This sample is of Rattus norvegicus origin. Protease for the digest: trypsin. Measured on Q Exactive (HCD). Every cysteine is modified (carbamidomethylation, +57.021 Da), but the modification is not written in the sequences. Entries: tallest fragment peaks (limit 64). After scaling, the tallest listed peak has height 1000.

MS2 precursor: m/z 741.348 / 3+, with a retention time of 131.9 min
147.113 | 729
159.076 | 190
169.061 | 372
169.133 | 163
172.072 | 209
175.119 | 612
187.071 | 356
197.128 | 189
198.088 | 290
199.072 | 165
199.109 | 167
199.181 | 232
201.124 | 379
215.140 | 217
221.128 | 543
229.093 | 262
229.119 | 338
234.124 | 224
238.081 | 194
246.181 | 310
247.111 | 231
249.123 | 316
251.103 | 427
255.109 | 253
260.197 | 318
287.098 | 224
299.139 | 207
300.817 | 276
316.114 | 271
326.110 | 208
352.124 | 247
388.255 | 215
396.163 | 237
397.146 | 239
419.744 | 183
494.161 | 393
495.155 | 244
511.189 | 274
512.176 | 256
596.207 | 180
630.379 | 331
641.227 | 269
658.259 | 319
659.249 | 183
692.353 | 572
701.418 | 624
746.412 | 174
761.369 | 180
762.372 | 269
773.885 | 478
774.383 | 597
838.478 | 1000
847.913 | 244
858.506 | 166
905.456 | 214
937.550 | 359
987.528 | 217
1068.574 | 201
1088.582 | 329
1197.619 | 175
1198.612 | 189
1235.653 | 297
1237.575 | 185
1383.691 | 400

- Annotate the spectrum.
  147.11 y1 +K
260.20 y2 +L
388.26 y3 +Q
630.38 y5 +LE
701.42 y6 +A
838.48 y7 +H
419.74 y7++
937.55 y8 +V
1068.57 y9 +M
1197.62 y10 +E
1383.69 y12 +GE
692.35 y12++
773.89 y13++ +Y
187.07 b2 +EG
169.06 b2-H2O
397.15 b5-H2O
511.19 b6-H2O
512.18 b6-NH3
658.26 b7-H2O
659.25 b7-NH3
159.08 a2
172.07 internal GN
229.09 internal NN
316.11 internal GEE
774.38 y13++ isotope
1198.61 y10 isotope

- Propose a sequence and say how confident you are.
  EGGGNNFYGEEMVHALEQLK (high)

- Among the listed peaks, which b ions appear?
  b2.

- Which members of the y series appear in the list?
  y1, y2, y3, y5, y6, y7, y8, y9, y10, y12 and y13.

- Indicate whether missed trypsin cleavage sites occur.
  None were missed.

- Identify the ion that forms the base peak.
  Peak at m/z 838.478, assigned y7: the last 7 residues (HALEQLK), charge 1+.